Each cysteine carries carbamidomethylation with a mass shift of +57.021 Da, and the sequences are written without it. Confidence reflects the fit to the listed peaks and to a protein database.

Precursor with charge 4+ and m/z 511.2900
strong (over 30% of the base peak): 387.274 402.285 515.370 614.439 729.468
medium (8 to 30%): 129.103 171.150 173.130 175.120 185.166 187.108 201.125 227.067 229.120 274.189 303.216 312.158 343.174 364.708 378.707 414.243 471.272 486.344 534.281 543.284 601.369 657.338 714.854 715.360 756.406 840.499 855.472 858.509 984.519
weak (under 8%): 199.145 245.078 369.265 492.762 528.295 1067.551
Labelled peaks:
129.103  y(1)-H2O
171.150  internal-VV-CO
173.130  internal-TV-CO
199.145  internal-VV
201.125  internal-TV
227.067  internal-ED-H2O
229.120  internal-EV
245.078  internal-ED
303.216  y(2)
343.174  b(3)
369.265  internal-IVR
378.707  b(7)(2+)
402.285  y(3)
471.272  b(4)
492.762  b(9)(2+)
515.370  y(4)
528.295  b(5)
534.281  b(10)-H2O(2+)
543.284  b(10)(2+)
614.439  y(5)
657.338  b(6)
714.854  b(13)(2+)
715.360  b(13)(2+) isotope
729.468  y(6)
756.406  b(7)
840.499  y(7)-H2O
855.472  b(8)
858.509  y(7)
984.519  b(9)
1067.551  b(10)-H2O
Possible identities:
#1 RGEKGEVVETVEDVIVRK	99%
PTMs: none
Calculated mass: 2041.1168 Da
Precursor error: +6.9 ppm
Matched intensity: 77%
Protein: Bromodomain-containing protein 8 (BRD8, Q9H0E9)
Location: 82-99
Protein's organism: Homo sapiens
Measured neutral mass: 2041.131 Da
Residues the ladder does not order: R1-E3, R17-K18

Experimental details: Species: Homo sapiens. Protein digestion was performed with trypsin. Fragmentation by HCD.